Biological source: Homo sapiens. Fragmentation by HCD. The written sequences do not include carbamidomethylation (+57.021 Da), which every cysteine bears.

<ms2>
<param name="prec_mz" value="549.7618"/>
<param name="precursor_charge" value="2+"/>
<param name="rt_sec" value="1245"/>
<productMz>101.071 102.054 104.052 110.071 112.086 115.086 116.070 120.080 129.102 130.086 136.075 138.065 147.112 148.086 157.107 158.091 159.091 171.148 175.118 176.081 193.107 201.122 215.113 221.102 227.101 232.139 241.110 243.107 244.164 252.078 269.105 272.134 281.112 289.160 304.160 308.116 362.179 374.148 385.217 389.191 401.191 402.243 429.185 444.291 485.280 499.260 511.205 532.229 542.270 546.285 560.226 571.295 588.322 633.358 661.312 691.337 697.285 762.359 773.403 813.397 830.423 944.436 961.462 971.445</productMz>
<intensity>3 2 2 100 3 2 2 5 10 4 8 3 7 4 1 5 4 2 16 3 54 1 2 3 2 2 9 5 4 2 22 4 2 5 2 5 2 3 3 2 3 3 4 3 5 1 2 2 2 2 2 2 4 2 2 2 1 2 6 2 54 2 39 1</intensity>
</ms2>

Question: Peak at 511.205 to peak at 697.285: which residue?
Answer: The difference is 186.080, which corresponds to tryptophan (W), residue mass 186.079.

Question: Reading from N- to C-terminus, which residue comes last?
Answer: It is arginine (R).

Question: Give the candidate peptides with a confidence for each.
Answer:
* HMGGQWLGGR | 0.90

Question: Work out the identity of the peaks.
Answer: 101.071 is immonium Q, 104.052 is immonium M, 110.071 is immonium H, 112.086 is immonium R-NH3, 157.107 is y1-H2O, 158.091 is y1-NH3, 159.091 is immonium W, 175.118 is y1, 215.113 is y2-NH3, 232.139 is y2, 241.110 is a2, 243.107 is GGQ internal, 269.105 is b2, 272.134 is y3-NH3, 289.160 is y3, 308.116 is b3-H2O, 374.148 is MGGQ internal, 385.217 is y4-NH3, 402.243 is y4, 429.185 is GGQW internal, 511.205 is b5, 571.295 is y5-NH3, 588.322 is y5, 697.285 is b6, 773.403 is y7, 813.397 is y8-NH3, 830.423 is y8, 944.436 is y9-NH3, 961.462 is y9

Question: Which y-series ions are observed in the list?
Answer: y1, y2, y3, y4, y5, y7, y8 and y9.